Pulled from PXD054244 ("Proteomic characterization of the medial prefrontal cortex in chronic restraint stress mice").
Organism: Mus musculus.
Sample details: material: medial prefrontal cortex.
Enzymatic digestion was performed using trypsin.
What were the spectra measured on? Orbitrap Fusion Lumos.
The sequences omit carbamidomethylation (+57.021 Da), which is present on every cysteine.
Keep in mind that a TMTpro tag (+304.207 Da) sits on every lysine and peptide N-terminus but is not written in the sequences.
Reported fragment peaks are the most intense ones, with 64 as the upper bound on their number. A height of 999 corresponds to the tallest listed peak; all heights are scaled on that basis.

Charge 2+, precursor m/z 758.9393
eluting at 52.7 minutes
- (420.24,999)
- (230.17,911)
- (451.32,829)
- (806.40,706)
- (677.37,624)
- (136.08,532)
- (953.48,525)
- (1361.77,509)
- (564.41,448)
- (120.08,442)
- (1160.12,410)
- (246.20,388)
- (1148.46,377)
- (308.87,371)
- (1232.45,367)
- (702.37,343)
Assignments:
F immonium: 120.08
b1: 420.24
y1: 451.32
y2: 564.41
b3: 677.37
b4: 806.40
b5: 953.48
Best match: DWAEFLK
Certainty: confident, 98%
Modifications: only the fixed ones; Chemical formula: C60[13C]14H111N11[15N]4O18; Bond coverage: 5 of 6; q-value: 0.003; Source protein: Dynein axonemal light chain 1 (Dnal1, Q05A62); Organism: Mus musculus; Residues whose order the peaks leave open: W2-A3